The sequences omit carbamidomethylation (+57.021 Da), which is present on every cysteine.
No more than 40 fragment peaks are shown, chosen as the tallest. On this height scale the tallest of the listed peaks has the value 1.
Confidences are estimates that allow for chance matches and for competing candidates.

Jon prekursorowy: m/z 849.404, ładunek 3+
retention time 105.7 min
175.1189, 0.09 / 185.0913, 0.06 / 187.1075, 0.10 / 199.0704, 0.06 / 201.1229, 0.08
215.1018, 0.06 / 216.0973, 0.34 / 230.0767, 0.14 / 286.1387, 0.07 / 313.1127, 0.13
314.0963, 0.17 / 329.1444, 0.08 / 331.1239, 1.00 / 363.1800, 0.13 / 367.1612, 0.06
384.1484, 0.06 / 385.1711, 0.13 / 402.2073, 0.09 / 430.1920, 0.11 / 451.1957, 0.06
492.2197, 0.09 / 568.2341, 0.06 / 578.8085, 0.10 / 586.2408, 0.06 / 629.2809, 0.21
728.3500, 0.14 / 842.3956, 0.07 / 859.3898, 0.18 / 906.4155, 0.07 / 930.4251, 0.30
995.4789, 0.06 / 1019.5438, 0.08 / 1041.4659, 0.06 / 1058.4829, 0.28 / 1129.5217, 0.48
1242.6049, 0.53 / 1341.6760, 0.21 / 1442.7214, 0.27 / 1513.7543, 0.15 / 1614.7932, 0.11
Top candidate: TNDVAGDGTTTATVLAQAMVHEGMR (confidence 99%)
Modified residues: none; Theoretical neutral mass: 2545.1901 Da; Bonds covered: 17 of 24; Observed mass: 2545.190 Da
Peak annotations: y1 = 175.1189 | y3 = 363.1800 | y4 = 492.2197 | y5 = 629.2809 | y6 = 728.3500 | y7 = 859.3898 | y8 = 930.4251 | y9 = 1058.4829 | y10 = 1129.5217 | y11 = 1242.6049 | y12 = 1341.6760 | y13 = 1442.7214 | y14 = 1513.7543 | y15 = 1614.7932 | b2 = 216.0973 | b3 = 331.1239 | b4 = 430.1920 | y9-NH3 = 1041.4659 | b2-NH3 = 199.0704 | b3-H2O = 313.1127 | b3-NH3 = 314.0963 | internal DV-CO = 187.1075 | internal TV = 201.1229 | internal DV = 215.1018 | internal ND = 230.0767 | internal DVA = 286.1387 | internal NDV = 329.1444

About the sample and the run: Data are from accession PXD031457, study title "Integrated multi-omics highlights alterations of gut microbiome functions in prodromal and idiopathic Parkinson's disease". Experimental condition: organism: human gut metagenome; material: feces. The digest was prepared with trypsin. Note that the instrument was Q Exactive HF.